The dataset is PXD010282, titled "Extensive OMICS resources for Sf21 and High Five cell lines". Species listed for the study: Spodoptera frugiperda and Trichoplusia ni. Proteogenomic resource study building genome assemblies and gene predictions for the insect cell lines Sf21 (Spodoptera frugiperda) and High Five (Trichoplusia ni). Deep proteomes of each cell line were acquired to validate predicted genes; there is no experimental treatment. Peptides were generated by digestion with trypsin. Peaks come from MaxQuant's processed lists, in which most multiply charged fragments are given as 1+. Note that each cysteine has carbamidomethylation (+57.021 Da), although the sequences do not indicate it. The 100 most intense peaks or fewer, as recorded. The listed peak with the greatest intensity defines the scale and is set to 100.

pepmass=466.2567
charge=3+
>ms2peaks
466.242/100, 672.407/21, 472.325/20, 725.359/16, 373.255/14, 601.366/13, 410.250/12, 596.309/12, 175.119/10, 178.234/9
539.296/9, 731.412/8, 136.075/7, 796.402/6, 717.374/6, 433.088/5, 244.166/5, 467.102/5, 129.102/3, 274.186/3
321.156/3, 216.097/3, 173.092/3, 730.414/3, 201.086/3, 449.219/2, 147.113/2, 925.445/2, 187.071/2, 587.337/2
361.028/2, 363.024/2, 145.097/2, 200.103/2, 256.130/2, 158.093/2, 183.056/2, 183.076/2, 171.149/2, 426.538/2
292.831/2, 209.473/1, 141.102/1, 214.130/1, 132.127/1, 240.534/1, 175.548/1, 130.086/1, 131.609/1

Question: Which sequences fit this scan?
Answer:
1. RGPVEGEAEVVVR, 99%

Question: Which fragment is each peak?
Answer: 158.09 -> y1-NH3+; 173.09 -> int. EA-CO; 175.12 -> y1+; 183.08 -> int. EA-H2O; 187.07 -> int. EG; 201.09 -> int. EA; 214.13 -> b2+; 274.19 -> y2+; 373.26 -> y3+; 410.25 -> b4+; 472.33 -> y4+; 539.30 -> b5+; 596.31 -> b6+; 601.37 -> y5+; 672.41 -> y6+; 725.36 -> b7+; 796.40 -> b8+; 925.45 -> b9+

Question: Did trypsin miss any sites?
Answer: No cut occurred after R1, so the count is 1.

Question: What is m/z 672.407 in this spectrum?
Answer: The annotation at m/z 672.407 is y6+, which stands for the last 6 residues (AEVVVR), charge 1+.

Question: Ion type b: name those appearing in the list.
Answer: b2, b4, b5, b6, b7, b8 and b9.

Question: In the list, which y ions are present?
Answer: y1, y2, y3, y4, y5 and y6.